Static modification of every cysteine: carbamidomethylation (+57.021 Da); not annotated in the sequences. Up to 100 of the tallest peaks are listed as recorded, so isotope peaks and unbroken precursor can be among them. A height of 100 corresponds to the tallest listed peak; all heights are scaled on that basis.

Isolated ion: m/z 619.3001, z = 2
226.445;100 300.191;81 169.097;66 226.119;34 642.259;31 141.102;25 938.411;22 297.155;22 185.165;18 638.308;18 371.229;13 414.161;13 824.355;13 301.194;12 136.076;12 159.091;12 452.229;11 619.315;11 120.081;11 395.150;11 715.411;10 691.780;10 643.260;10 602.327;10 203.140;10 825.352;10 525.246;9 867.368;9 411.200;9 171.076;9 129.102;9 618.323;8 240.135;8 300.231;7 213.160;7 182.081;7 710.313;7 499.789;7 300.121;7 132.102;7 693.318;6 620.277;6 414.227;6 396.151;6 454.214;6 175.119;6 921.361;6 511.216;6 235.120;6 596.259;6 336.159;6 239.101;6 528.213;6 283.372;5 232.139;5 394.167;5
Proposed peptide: NPSDPMPQAPAL
Chance of being right: 99%
Also possible: none
Calculated mass: 1236.5809 Da
Explained intensity: 35%
Bond coverage: 7 of 11
Measured neutral mass: 1236.586 Da
Stretches of unproven order: N1-D4, P7-Q8
Fragment ions: y1 132.102; y2 203.140; internal-APA 240.135; internal-PQA 297.155; internal-PSD 300.121; y3 300.191; y3 M+1 301.194; y4 371.229; b4 414.161; internal-PMPQ 454.214; b5 511.216; internal-PMPQA 525.246; internal-PSDPM 528.213; b6 642.259; b6 M+1 643.260; b8 867.368; b9-NH3 921.361; b9 938.411

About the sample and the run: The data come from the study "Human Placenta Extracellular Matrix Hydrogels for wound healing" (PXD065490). The sample was sourced from Homo sapiens. Sample conditions: material: decellularized placental extracellular matrix. Protease: trypsin. For these measurements the instrument was Orbitrap Exploris 480.